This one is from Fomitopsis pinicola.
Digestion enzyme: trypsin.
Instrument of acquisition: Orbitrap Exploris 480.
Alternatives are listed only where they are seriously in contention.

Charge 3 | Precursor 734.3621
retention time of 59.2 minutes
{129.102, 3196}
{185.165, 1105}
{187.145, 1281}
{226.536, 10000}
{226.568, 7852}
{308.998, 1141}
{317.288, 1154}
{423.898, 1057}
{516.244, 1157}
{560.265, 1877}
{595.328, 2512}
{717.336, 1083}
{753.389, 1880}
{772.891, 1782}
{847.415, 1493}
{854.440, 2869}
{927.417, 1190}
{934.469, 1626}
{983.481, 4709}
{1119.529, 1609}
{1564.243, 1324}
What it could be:
1) MSERPFVSNAVETSAYLSGR (confidence 0.90)
PTMs: none | Molecular formula: C94H149N27O32S | Mass error: +2.8 ppm | Bond coverage: 6 of 19 | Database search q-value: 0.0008 | Source protein: Acetylornithine transaminase (FOMPIDRAFT_1117671, S8EE61) | Location: 356-375
What each peak is: y9+ at 983.481, y8+ at 854.440, y5+ at 595.328, y7+ at 753.389, b10++ at 560.265, b10+ at 1119.529, b7+ at 847.415